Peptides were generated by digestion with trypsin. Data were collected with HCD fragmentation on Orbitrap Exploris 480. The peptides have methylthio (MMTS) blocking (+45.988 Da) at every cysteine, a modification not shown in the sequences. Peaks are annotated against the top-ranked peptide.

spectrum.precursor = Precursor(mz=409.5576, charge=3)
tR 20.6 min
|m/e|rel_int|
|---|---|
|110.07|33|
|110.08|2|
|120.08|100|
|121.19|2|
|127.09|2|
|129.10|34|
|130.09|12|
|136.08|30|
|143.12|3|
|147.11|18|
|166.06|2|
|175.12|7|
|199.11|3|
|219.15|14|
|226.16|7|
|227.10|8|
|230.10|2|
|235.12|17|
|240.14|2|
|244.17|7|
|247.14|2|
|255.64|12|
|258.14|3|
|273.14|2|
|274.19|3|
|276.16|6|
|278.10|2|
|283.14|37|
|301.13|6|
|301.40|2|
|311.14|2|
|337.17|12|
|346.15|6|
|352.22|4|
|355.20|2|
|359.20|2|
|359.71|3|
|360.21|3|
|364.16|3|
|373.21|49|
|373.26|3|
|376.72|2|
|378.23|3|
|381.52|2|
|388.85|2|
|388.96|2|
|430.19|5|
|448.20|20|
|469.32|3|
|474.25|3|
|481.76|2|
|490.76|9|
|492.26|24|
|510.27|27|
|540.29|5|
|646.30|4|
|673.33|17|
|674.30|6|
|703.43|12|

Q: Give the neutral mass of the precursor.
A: Computed: 1225.651 Da. Method: (m/z − 1.00728) × 3.

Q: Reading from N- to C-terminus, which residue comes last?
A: Residue: lysine (K).

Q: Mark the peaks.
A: 147.11 -> y1 +K, 244.17 -> y2 +P, 469.32 -> y4 +PK, 703.43 -> y6 +PH, 352.22 -> y6(2+), 490.76 -> y8(2+) +CK, 540.29 -> y9(2+) +V, 247.14 -> b2 +FV, 492.26 -> b8(2+), 129.10 -> y1-18, 130.09 -> y1-17, 226.16 -> y2-18, 219.15 -> a2, 110.07 -> Imm-H, 120.08 -> Imm-F

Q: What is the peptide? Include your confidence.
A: {"FVCKPHPKPK": "98%"}

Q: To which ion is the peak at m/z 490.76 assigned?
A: Ion: y8(2+). m/z: 490.76. Corresponds to the last 8 residues (CKPHPKPK), charge 2+.